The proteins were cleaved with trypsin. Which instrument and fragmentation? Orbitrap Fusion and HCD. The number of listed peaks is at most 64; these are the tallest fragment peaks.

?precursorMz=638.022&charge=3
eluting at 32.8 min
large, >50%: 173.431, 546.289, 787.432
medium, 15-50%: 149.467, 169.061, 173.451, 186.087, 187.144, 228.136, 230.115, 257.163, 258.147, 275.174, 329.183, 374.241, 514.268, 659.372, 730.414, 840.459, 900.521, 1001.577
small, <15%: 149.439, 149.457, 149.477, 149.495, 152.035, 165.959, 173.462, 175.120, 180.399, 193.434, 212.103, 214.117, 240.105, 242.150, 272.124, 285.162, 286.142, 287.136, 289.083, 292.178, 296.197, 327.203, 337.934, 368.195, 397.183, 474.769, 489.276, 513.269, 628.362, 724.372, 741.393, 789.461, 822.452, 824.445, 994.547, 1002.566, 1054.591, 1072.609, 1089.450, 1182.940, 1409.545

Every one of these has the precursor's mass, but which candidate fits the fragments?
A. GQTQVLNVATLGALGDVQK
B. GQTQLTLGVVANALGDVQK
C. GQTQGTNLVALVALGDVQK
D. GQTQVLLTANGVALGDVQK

A. Matched fragment ions of the b and y series: 15 for A, 8 for B, 8 for C and 9 for D.

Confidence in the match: 99%
Ions assigned: y8 787.432 | y5 546.289 | y6 659.372 | b2 186.087 | int. QV 228.136 | int. QT 230.115 | y2 275.174 | b5 514.268 | y10 1001.577 | y7 730.414 | y2-H2O 257.163 | y9 900.521 | b2-NH3 169.061 | y2-NH3 258.147 | int. TQV 329.183 | y3 374.241 | b8 840.459 | int. GDV 272.124 | y11-H2O 1054.591 | b3 287.136 | y4 489.276 | y11 1072.609 | b7 741.393 | int. VLN 327.203 | b7-NH3 724.372 | b10-H2O 994.547 | b8-H2O 822.452 | b4-H2O 397.183 | int. LGD 286.142 | int. LGA 242.150 | int. QT-H2O 212.103